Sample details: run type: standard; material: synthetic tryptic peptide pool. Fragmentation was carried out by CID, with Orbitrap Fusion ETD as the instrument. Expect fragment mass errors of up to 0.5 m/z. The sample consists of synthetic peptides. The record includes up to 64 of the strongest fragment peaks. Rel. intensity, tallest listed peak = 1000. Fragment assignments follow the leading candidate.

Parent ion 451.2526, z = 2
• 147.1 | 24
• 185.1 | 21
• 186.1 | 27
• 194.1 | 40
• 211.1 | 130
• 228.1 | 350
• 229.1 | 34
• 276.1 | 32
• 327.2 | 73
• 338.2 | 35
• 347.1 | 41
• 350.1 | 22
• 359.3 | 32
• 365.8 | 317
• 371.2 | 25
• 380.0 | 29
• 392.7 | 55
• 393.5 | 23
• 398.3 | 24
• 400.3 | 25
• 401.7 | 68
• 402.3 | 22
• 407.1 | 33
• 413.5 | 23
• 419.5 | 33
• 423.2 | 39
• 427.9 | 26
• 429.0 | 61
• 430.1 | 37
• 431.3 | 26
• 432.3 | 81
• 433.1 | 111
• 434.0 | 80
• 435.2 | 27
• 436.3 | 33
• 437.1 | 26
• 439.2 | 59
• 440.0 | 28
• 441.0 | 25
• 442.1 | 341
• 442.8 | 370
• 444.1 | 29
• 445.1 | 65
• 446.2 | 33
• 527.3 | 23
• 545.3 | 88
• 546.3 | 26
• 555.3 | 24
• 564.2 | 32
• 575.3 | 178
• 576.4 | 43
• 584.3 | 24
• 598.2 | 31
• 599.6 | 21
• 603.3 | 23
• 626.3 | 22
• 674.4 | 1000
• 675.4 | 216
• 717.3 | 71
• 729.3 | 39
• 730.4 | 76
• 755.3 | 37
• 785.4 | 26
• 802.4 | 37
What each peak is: y1 +K = 147.1; y2 +E = 276.1; y3 +A = 347.1; y5 +EV = 575.3; y6 +V = 674.4; y7 +Q = 802.4; b2 +VQ = 228.1; b3 +V = 327.2; b5 +EV = 555.3; b6 +A = 626.3; b7 +E = 755.3; y7-NH3 = 785.4; b2-NH3 = 211.1; b4-NH3 = 439.2; a5 = 527.3; precursor-H2O^2+ = 442.1; y5 13C = 576.4; y6 13C = 675.4
Likeliest peptide: VQVEVAEK (high)
Modifications: none | Molecular formula: C39H68N10O14 | Precursor error: -1.1 ppm | Explained intensity: 52% | Cleavages seen: 6 of 7 | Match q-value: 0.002 | Measured neutral mass: 900.491 Da | Specificity: one end was not made by the enzyme